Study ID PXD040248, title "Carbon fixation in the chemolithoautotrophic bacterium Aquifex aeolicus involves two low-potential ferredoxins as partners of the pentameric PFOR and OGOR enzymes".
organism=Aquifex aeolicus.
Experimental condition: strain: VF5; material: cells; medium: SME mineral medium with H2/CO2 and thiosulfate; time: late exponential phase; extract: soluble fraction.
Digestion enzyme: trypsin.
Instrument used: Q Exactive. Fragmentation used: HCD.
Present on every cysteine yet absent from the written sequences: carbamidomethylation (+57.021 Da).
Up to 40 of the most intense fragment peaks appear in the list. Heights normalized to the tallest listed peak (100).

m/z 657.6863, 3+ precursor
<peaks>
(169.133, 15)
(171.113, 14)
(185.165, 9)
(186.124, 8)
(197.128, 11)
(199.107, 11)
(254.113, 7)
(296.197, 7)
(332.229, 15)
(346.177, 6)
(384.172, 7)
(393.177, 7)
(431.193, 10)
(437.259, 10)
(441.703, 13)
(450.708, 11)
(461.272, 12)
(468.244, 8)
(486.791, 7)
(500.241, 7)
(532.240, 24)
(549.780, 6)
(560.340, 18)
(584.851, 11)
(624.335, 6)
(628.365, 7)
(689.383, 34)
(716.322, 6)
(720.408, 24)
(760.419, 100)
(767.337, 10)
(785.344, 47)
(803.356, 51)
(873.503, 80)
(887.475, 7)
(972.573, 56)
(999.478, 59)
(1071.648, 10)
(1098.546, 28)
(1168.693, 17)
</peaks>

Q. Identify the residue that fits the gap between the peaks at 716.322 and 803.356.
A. Between the peaks lies a gap of 87.034, matching serine (S), for which the residue mass is 87.032.

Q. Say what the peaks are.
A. y3 332.229, y4 461.272, y5 560.340, y6 689.383, y7 760.419, y8 873.503, y8²⁺ 437.259, y9 972.573, y9²⁺ 486.791, y10 1071.648, y11 1168.693, y11²⁺ 584.851, y12²⁺ 628.365, y14²⁺ 720.408, b2 199.107, b3 346.177, b5 532.240, b7 716.322, b8 803.356, b10 999.478, b11 1098.546, b8-H2O 785.344, a2 171.113, int PV-CO 169.133, int GK 186.124, int PV 197.128, int PVV 296.197, int PFGE 431.193, int PSSPV 468.244

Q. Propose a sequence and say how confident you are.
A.
1) TPFGEPSSPVVIAEVEGKK, 0.90
2) PTFGEPSSPVVIAEVEGKK, 0.05

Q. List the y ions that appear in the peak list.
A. y3, y4, y5, y6, y7, y8, y9, y10, y11, y12 and y14.

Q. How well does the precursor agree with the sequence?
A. From the calculated m/z, 657.6860, an error of +0.5 ppm follows.

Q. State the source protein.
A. Probable 6-oxopurine nucleoside phosphorylase (aq_568, O66839), residues 26 to 44.